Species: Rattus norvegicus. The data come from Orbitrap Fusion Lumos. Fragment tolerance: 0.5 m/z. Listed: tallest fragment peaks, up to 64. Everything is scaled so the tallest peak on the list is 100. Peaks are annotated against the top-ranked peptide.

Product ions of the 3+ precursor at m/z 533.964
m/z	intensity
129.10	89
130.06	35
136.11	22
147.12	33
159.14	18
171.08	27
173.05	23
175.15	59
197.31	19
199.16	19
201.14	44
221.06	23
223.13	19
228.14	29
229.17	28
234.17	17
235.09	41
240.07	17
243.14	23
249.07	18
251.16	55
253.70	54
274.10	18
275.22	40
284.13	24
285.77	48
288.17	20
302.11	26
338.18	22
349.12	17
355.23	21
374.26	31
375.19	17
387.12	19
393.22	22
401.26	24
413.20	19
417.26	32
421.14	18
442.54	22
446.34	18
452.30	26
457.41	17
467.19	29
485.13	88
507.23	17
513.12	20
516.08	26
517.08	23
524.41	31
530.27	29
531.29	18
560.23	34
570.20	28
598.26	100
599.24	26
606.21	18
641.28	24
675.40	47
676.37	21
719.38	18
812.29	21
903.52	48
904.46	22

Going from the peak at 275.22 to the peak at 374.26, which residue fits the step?
The step is 99.04; valine (V) has residue mass 99.07 and matches it.

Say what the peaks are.
129.10,y1-H2O
147.12,y1
223.13,a2
243.14,b4++
251.16,b2
275.22,y2
338.18,b3
374.26,y3
452.30,y8++
467.19,b4-H2O
485.13,b4
560.23,y5
598.26,b5
599.24,b5 isotope
675.40,y6
676.37,y6 isotope
903.52,y8
904.46,y8 isotope

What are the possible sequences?
LHSM(+15.99)IVDLDSVVKK
Estimated confidence: 0.99
Next best: -